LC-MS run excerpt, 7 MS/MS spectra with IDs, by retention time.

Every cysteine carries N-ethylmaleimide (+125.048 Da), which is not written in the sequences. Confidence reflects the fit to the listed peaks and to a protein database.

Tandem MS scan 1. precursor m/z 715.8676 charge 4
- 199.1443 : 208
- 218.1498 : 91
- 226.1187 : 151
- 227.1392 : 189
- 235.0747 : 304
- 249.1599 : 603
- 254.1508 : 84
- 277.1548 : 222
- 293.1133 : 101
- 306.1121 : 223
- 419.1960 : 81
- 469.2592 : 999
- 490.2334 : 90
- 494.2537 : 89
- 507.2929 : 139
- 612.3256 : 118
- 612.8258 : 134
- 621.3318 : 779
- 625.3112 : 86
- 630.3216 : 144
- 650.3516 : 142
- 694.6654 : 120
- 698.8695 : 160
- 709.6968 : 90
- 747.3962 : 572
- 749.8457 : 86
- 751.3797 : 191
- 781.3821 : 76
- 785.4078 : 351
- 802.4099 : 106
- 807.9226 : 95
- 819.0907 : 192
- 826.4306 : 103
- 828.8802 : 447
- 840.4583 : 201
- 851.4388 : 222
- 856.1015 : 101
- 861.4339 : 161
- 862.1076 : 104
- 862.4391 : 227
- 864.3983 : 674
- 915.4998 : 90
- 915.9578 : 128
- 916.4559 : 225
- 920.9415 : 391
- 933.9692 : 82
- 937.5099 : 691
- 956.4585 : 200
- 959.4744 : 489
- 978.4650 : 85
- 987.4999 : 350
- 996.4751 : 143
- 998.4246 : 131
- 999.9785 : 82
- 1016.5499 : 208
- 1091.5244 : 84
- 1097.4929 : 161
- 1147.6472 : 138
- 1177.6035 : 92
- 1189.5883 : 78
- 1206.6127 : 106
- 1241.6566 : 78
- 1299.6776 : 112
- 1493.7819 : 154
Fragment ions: 218.1498 y_2; 987.4999 y_9; 494.2537 y_9^2; 1299.6776 y_12; 698.8695 y_13^2; 1493.7819 y_14; 747.3962 y_14^2; 1177.6035 y_21^2; 785.4078 y_21^3; 819.0907 y_22^3; 862.1076 y_23^3; 916.4559 y_24^3; 277.1548 b_2; 249.1599 a_2; 507.2929 int PPPSK; 862.4391 y_23^3 M+1
Proposed sequence: IYETPETEYKIPPPSKPLDDLSEAK - 90%
Likely interfering peptide: M[Oxidation]SALAGTDASKVEEDFTMAR [z=3] - 235.0747 b_2; 306.1121 b_3; 419.1960 b_4; 490.2334 b_5; 625.3112 y_5; 998.4246 y_8; 1097.4929 y_9

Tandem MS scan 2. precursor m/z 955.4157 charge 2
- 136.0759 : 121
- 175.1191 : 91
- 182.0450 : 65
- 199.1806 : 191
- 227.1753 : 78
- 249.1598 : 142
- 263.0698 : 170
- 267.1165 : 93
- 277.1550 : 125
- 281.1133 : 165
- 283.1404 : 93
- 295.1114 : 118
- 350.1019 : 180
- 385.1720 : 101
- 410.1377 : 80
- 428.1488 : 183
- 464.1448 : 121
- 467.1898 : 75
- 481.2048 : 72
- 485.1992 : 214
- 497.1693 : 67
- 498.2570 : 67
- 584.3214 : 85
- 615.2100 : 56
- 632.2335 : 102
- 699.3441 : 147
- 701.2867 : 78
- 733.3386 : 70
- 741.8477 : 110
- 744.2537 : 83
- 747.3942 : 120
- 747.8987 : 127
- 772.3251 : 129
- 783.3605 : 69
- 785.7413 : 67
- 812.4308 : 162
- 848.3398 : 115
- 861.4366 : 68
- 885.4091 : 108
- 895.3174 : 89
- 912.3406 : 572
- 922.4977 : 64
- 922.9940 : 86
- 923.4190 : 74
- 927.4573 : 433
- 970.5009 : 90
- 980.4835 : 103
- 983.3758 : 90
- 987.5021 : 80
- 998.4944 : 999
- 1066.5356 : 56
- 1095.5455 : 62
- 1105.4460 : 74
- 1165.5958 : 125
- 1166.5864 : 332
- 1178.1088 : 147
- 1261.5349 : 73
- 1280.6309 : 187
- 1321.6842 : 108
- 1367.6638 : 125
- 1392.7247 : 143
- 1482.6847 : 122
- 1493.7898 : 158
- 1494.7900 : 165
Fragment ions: 281.1133 y_2; 428.1488 y_3; 744.2537 y_6; 912.3406 y_8; 983.3758 y_9; 227.1753 b_2; 584.3214 b_5; 699.3441 b_6; 812.4308 b_7; 927.4573 b_8; 998.4944 b_9; 1095.5455 b_10; 1166.5864 b_11; 1280.6309 b_12; 1367.6638 b_13; 1482.6847 b_14; 741.8477 b_14^2; 410.1377 y_3-H2O; 848.3398 y_8-CH4SO; 895.3174 y_8-NH3; 980.4835 b_9-H2O; 733.3386 b_14-NH3^2; 199.1806 a_2; 970.5009 a_9; 923.4190 prec-CH4SO^2; 263.0698 int DM[Oxidation]; 267.1165 int M[Oxidation]F-CO; 283.1404 int PAN; 295.1114 int M[Oxidation]F; 350.1019 int SDM[Oxidation]; 464.1448 int NSDM[Oxidation]; 481.2048 int HDLD; 485.1992 int PANSD; 497.1693 int SDM[Oxidation]F; 632.2335 int PANSDM[Oxidation]; 136.0759 immonium Y
Proposed sequence: LIGYHDLDAPANSDM[Oxidation]FD - 99%

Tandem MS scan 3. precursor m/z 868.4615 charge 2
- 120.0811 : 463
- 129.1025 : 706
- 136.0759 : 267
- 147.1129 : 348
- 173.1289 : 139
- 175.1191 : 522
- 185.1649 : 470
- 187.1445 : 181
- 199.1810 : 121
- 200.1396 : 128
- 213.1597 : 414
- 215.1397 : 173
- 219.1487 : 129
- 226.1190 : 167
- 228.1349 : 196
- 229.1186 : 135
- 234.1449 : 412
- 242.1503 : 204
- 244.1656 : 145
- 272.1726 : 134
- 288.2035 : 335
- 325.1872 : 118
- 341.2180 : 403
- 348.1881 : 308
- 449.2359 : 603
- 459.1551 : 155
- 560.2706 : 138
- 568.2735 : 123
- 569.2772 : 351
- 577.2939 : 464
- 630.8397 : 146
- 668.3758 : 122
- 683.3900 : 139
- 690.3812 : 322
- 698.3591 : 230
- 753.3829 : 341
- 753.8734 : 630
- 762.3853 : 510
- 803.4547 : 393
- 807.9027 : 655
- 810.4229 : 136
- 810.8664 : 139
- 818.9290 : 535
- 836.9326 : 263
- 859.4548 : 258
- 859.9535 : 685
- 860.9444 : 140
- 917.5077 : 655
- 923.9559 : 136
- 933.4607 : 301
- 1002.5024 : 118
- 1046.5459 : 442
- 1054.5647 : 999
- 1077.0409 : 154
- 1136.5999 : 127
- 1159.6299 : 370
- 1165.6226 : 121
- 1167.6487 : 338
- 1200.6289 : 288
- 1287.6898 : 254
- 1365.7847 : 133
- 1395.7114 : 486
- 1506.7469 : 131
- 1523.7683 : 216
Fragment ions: 147.1129 y_1; 234.1449 y_2; 348.1881 y_3; 449.2359 y_4; 577.2939 y_5; 690.3812 y_6; 917.5077 y_8; 1054.5647 y_9; 1167.6487 y_10; 1395.7114 y_11; 698.3591 y_11^2; 1523.7683 y_12; 762.3853 y_12^2; 818.9290 y_13^2; 213.1597 b_2; 341.2180 b_3; 569.2772 b_4; 933.4607 b_7; 1046.5459 b_8; 1159.6299 b_9; 1287.6898 b_10; 129.1025 y_1-H2O; 560.2706 y_5-NH3; 1506.7469 y_12-NH3; 753.3829 y_12-H2O^2; 753.8734 y_12-NH3^2; 185.1649 a_2; 859.4548 prec-H2O^2; 859.9535 prec-NH3^2; 200.1396 int NL-CO; 228.1349 int NL; 242.1503 int LQ
Proposed sequence: VLQCIHNLLQTNSK - 99%

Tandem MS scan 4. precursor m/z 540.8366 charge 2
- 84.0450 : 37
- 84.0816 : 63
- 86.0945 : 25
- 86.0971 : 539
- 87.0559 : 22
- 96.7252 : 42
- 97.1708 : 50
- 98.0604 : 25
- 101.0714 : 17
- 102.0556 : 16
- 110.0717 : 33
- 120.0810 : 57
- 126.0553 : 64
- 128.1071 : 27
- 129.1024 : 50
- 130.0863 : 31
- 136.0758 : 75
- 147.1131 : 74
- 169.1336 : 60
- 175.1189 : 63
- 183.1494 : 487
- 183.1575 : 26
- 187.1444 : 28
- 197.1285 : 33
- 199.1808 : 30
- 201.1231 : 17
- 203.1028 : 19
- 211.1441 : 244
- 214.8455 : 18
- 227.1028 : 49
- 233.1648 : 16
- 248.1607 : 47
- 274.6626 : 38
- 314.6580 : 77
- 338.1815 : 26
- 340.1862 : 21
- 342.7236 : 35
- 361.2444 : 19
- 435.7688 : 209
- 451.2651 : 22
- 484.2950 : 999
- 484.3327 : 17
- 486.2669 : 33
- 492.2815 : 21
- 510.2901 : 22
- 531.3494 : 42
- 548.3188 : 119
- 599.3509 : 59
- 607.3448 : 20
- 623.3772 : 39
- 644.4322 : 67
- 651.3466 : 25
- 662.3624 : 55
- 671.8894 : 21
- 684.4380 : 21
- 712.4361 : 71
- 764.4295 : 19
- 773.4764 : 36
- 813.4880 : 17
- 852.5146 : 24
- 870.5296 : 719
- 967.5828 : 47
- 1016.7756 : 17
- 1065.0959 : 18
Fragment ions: 147.1131 y_1; 248.1607 y_2; 361.2444 y_3; 531.3494 y_5; 644.4322 y_6; 773.4764 y_7; 870.5296 y_8; 435.7688 y_8^2; 967.5828 y_9; 484.2950 y_9^2; 211.1441 b_2; 607.3448 b_6; 129.1024 y_1-H2O; 130.0863 y_1-NH3; 852.5146 y_8-H2O; 183.1494 a_2; 227.1028 int PE; 340.1862 int PEL; 510.2901 int PELGL; 623.3772 int PELGLL; 84.0450 immonium E-H2O; 84.0816 immonium K-NH3; 86.0971 immonium L/I; 102.0556 immonium E
Proposed sequence: LPPELGLLTK - 99%

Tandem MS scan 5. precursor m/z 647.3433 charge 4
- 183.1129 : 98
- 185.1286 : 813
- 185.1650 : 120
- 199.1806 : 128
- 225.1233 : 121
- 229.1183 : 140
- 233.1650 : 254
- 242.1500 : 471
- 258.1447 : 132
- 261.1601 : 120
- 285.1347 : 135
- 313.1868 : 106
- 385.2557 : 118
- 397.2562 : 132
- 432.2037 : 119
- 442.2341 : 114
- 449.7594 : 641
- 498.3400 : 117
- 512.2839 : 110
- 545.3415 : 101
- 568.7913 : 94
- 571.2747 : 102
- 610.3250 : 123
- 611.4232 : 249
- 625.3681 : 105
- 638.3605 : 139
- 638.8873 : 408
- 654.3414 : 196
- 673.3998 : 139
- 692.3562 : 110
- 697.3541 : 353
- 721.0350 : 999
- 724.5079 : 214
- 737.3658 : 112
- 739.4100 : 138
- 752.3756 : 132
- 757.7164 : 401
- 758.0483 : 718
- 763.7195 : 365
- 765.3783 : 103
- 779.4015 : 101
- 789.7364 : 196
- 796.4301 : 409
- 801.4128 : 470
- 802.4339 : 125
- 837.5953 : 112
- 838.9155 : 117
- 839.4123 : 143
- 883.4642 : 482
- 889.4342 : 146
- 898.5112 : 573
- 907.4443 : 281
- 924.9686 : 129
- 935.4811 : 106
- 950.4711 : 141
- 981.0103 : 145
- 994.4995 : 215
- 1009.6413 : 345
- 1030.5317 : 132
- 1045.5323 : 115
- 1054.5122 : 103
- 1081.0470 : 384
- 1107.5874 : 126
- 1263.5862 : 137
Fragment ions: 545.3415 y_4; 673.3998 y_5; 898.5112 y_7; 449.7594 y_7^2; 610.3250 y_10^2; 802.4339 y_13^2; 981.0103 y_16^2; 654.3414 y_16^3; 1045.5323 y_17^2; 697.3541 y_17^3; 1081.0470 y_18^2; 721.0350 y_18^3; 763.7195 y_19^3; 801.4128 y_20^3; 185.1286 b_2; 313.1868 int LQA
Proposed sequence: ALLQAEIEDRLDSSFPQQKLER - 90%

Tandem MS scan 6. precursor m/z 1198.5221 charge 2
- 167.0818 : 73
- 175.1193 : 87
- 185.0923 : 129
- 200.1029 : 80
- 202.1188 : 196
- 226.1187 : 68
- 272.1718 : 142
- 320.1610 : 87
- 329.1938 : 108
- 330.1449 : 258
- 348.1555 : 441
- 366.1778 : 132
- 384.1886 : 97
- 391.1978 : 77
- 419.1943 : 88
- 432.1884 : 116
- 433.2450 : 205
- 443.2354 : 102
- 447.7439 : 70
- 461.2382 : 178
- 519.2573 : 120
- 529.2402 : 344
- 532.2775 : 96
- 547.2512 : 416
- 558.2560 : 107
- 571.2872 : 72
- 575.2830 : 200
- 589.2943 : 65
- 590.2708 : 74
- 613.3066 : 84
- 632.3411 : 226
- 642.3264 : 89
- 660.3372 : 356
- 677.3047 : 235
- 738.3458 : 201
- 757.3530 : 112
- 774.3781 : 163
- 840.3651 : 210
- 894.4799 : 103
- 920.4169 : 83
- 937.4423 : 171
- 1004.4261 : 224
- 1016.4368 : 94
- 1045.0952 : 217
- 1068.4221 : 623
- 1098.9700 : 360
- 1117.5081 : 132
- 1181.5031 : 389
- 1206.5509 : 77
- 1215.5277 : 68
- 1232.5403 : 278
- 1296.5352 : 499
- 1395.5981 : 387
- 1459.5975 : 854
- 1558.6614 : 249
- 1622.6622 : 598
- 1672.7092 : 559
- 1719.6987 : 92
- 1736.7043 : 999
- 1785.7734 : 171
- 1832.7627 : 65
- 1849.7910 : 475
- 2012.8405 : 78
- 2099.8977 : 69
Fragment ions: 175.1193 y_1; 272.1718 y_2; 329.1938 y_3; 443.2354 y_4; 590.2708 y_5; 677.3047 y_6; 840.3651 y_7; 1068.4221 y_8; 1181.5031 y_9; 1296.5352 y_10; 1459.5975 y_11; 1622.6622 y_12; 1736.7043 y_13; 1849.7910 y_14; 2012.8405 y_15; 2099.8977 y_16; 1098.9700 y_17^2; 200.1029 b_3; 384.1886 b_5; 547.2512 b_6; 660.3372 b_7; 774.3781 b_8; 937.4423 b_9; 1215.5277 b_11; 613.3066 y_6-CH4SO; 1004.4261 y_8-CH4SO; 1117.5081 y_9-CH4SO; 1232.5403 y_10-CH4SO; 1395.5981 y_11-CH4SO; 1558.6614 y_12-CH4SO; 1672.7092 y_13-CH4SO; 1832.7627 y_14-NH3; 366.1778 b_5-H2O; 529.2402 b_6-H2O; 642.3264 b_7-H2O; 757.3530 b_8-NH3; 920.4169 b_9-NH3; 519.2573 a_6; 632.3411 a_7; 167.0818 int PS-H2O; 185.0923 int PS; 226.1187 int GAP; 330.1449 int PSY-H2O; 348.1555 int PSY; 391.1978 int YIN; 419.1943 int APSY; 461.2382 int PSYI; 575.2830 int PSYIN; 738.3458 int PSYINY
Proposed sequence: AGAPSYINYYDICYSM[Oxidation]NGPR - 99%

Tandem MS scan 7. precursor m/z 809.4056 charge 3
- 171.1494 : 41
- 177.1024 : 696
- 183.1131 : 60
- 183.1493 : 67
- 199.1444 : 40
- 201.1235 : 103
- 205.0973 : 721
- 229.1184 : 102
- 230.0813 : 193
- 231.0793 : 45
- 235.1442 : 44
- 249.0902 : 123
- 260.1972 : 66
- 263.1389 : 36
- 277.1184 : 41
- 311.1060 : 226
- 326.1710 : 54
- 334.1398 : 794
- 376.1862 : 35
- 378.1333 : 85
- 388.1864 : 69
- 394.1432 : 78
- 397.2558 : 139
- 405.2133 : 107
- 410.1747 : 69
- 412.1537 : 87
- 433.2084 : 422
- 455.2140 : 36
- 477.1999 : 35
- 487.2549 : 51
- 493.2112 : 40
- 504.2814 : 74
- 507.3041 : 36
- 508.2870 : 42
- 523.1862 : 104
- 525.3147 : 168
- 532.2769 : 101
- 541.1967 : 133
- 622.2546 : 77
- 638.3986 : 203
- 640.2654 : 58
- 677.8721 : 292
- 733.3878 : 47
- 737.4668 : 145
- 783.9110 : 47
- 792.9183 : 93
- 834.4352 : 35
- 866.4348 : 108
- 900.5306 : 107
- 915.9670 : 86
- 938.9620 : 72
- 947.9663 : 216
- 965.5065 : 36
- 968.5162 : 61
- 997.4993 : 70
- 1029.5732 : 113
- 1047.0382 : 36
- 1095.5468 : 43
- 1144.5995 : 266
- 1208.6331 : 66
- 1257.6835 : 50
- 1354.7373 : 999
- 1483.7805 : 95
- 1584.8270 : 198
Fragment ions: 260.1972 y_2; 397.2558 y_3; 525.3147 y_4; 638.3986 y_5; 737.4668 y_6; 900.5306 y_7; 1029.5732 y_8; 1144.5995 y_9; 1257.6835 y_10; 1354.7373 y_11; 677.8721 y_11^2; 1483.7805 y_12; 1584.8270 y_13; 792.9183 y_13^2; 866.4348 y_14^2; 947.9663 y_15^2; 997.4993 y_16^2; 1047.0382 y_17^2; 205.0973 b_2; 334.1398 b_3; 433.2084 b_4; 532.2769 b_5; 507.3041 y_4-H2O; 508.2870 y_4-NH3; 733.3878 y_12-H2O^2; 783.9110 y_13-H2O^2; 834.4352 y_14-CH4SO^2; 915.9670 y_15-CH4SO^2; 938.9620 y_15-H2O^2; 965.5065 y_16-CH4SO^2; 177.1024 a_2; 405.2133 a_4; 504.2814 a_5; 171.1494 int VV-CO; 199.1444 int VV; 201.1235 int EV-CO; 229.1184 int EV; 231.0793 int M[Oxidation]T-H2O; 235.1442 int VY-CO; 249.0902 int M[Oxidation]T; 263.1389 int VY; 277.1184 int FE; 311.1060 int YM[Oxidation]; 326.1710 int PID; 376.1862 int FEV; 378.1333 int M[Oxidation]TE; 394.1432 int YM[Oxidation]T-H2O; 410.1747 int VYM[Oxidation]; 412.1537 int YM[Oxidation]T; 455.2140 int EPID; 541.1967 int YM[Oxidation]TE
Proposed sequence: GFEVVYM[Oxidation]TEPIDEYVIQHLK - 99%

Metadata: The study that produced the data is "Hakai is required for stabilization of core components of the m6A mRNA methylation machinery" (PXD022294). Sample organism: Drosophila melanogaster. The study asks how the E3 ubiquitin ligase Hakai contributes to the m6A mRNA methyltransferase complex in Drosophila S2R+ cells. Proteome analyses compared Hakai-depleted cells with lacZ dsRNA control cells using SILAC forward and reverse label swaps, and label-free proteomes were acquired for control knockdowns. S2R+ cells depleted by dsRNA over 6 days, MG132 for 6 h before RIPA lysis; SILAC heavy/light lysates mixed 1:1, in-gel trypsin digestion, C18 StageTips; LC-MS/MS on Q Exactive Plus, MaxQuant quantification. The sample: strain: S2R+; material: cells; genotype: control knockdown (lacZ dsRNA). Proteolytic enzyme: trypsin. The instrument was Q Exactive Plus, and the fragmentation method was HCD.